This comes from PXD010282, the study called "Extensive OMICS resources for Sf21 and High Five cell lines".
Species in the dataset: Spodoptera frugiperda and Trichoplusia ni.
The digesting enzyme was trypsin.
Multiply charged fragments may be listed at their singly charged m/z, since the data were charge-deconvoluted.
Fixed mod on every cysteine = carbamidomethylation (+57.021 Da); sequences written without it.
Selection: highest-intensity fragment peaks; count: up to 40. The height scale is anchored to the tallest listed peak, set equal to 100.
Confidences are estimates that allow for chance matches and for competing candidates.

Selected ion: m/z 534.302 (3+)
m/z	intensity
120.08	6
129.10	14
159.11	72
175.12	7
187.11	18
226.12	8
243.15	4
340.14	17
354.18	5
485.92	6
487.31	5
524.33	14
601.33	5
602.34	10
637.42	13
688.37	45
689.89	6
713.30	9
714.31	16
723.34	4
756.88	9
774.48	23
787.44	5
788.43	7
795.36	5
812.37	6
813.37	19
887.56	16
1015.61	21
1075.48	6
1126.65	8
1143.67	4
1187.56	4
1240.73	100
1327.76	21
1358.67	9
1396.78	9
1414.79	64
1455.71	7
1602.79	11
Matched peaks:
mz,ion
175.12,y1 +R
524.33,y4 +HLV
637.42,y5 +L
774.48,y6 +H
887.56,y7 +L
1015.61,y8 +Q
1143.67,y9 +Q
1240.73,y10 +P
1327.76,y11 +S
1414.79,y12 +S
187.11,b2 +SV
1126.65,y9-NH3
1396.78,y12-H2O
159.11,a2
226.12,int PQ
354.18,int PQQ
First choice: SVSSPQQLHLHLVR
P(correct): 0.99
Modified residues: none; Elemental formula: C70H117N23O20; Explained intensity: 63%; Bonds covered: 10 of 13; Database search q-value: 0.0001; Precursor neutral mass: 1599.884 Da; Residues whose order the peaks leave open: S1-V2, H11-V13